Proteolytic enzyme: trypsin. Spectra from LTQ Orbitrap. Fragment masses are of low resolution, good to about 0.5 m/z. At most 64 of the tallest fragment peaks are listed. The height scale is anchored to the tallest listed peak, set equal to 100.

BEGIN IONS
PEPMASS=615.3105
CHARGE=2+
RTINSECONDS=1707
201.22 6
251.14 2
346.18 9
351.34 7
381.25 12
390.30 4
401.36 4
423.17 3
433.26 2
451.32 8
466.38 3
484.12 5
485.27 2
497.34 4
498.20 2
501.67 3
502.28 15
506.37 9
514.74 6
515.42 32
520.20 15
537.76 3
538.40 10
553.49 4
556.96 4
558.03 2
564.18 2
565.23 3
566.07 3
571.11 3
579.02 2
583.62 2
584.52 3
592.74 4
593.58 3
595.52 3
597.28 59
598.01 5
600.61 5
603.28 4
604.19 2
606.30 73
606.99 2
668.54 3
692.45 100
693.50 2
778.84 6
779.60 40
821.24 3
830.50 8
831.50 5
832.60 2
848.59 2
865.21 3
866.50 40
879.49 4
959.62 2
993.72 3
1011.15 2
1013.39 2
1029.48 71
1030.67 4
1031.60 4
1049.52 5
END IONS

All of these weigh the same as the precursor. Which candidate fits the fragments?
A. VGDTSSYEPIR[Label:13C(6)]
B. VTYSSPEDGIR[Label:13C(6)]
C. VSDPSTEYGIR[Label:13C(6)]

B

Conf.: high
Annotation: 351.34 (y3), 466.38 (y4), 595.52 (y5), 692.45 (y6), 779.60 (y7), 390.30 (y7++), 866.50 (y8), 1029.48 (y9), 515.42 (y9++), 201.22 (b2), 451.32 (b4), 538.40 (b5), 879.49 (b8), 1049.52 (b10), 381.25 (y7-H2O++), 848.59 (y8-H2O), 506.37 (y9-H2O++), 346.18 (b3-H2O), 433.26 (b4-H2O), 520.20 (b5-H2O), 606.30 (parent-H2O++), 693.50 (y6 iso1), 1030.67 (y9 iso1)